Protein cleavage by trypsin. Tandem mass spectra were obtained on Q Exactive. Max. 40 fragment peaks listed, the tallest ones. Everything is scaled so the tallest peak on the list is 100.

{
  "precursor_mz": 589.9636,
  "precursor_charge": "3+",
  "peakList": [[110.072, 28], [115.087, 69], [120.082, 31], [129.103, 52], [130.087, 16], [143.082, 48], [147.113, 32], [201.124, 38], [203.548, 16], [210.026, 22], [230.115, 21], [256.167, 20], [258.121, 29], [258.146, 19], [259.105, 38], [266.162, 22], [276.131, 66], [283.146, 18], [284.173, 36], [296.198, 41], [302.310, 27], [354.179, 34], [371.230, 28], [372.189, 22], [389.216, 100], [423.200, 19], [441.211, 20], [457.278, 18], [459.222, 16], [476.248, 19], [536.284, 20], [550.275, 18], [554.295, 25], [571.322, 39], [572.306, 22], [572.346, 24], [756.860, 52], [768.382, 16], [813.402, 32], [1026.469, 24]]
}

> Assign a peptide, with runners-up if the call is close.
AALTQEKEEFAHEHK, near certain

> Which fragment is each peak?
147.113: y1, 284.173: y2, 550.275: y4, 768.382: y6, 1026.469: y8, 756.860: y12(2+), 813.402: y13(2+), 143.082: b2, 256.167: b3, 129.103: y1-H2O, 130.087: y1-NH3, 266.162: y2-H2O, 115.087: a2, 110.072: immonium H, 120.082: immonium F

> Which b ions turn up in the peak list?
b2 and b3.

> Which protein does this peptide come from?
Malic enzyme (ME1, A0A3Q1MWC7), residues 342 to 356.

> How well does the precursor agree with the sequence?
Calculation gives m/z 589.9602, hence an error of +5.8 ppm.